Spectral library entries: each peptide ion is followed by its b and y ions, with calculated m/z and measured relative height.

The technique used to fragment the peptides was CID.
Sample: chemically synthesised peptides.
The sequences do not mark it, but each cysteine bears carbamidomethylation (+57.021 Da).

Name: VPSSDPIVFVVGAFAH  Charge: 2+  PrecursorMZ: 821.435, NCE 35
284.160 4 b3
371.193 4 b4
374.182 7 y3
445.219 2 y4
486.219 47 b5
502.241 21 y5
530.303 5 y10^2
578.829 10 y11^2
583.272 3 b6
601.309 22 y6
636.343 8 y12^2
679.859 6 y13^2
696.356 15 b7
700.378 27 y7
771.901 42 y15^2
795.425 27 b8
847.446 56 y8
942.493 14 b9
946.515 20 y9
1041.562 13 b10
1059.599 19 y10
1140.630 10 b11
1156.651 100 y11
1197.651 3 b12
1268.688 7 b13
1271.678 9 y12
1358.710 7 y13
1415.757 2 b14
1445.742 10 y14
1486.794 12 b15

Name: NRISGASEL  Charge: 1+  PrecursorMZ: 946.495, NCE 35
271.151 4 b2
348.177 2 y3
384.235 4 b3
471.267 3 b4
476.235 4 y5
528.289 3 b5
563.267 7 y6
599.326 8 b6
676.351 7 y7
686.358 12 b7
815.401 100 b8
832.452 7 y8

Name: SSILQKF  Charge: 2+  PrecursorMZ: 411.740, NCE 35
166.086 59 y1
175.071 23 b2
268.166 2 y4^2
288.155 20 b3
294.181 20 y2
324.708 34 y5^2
329.200 23 b6^2
368.224 11 y6^2
401.239 25 b4
422.240 33 y3
529.298 22 b5
535.324 100 y4
648.408 59 y5
657.393 42 b6
735.440 3 y6

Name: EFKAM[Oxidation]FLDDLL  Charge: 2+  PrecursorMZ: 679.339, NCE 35
245.186 6 y2
277.118 2 b2
360.213 4 y3
405.213 3 b3
475.240 13 y4
476.250 6 b4
499.736 2 b8^2
541.284 3 y9^2
557.250 30 b9^2
588.324 11 y5
613.792 100 b10^2
623.286 21 b5
735.392 21 y6
770.354 9 b6
882.428 5 y7
883.438 20 b7
953.465 12 y8
998.465 15 b8
1081.560 11 y9
1113.492 31 b9
1226.576 7 b10

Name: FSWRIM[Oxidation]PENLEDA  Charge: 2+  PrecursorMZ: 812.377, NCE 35
334.124 2 y3
447.209 3 y4
561.251 4 y5
577.288 6 b4
589.277 3 b9^2
645.819 13 b10^2
690.372 15 b5
695.327 19 y11^2
710.340 55 b11^2
738.843 2 y12^2
767.853 31 b12^2
787.347 70 y7
837.408 100 b6
934.460 8 b7
1047.466 3 y9
1063.503 11 b8
1177.546 9 b9
1203.567 2 y10
1290.630 15 b10
1419.673 2 b11

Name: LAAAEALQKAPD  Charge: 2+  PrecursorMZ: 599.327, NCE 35
231.098 45 y2
302.135 2 y3
430.230 3 y4
448.764 9 b9^2
484.282 6 b10^2
527.282 2 b6
532.809 8 b11^2
542.785 2 y11^2
558.288 2 y5
640.366 2 b7
671.372 1 y6
742.409 1 y7
768.425 5 b8
896.520 5 b9
967.557 100 b10

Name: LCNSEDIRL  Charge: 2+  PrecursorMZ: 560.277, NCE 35
274.122 36 b2
288.203 22 y2
388.165 5 b3
401.287 51 y3
475.197 5 b4
494.729 30 b8^2
503.735 27 y8^2
516.314 16 y4
604.240 4 b5
645.357 13 y5
719.266 24 b6
732.389 23 y6
832.351 5 b7
846.432 100 y7
988.452 1 b8
1006.462 4 y8

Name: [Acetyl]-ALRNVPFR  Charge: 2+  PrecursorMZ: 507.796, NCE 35
175.119 47 y1
227.139 4 b2
249.145 2 b4^2
298.679 5 b5^2
322.187 7 y2
347.206 1 b6^2
383.240 27 b3
394.730 7 y6^2
419.240 92 y3
420.740 2 b7^2
451.272 7 y7^2
497.283 28 b4
518.309 28 y4
596.352 100 b5
632.352 70 y5
693.404 4 b6
840.473 81 b7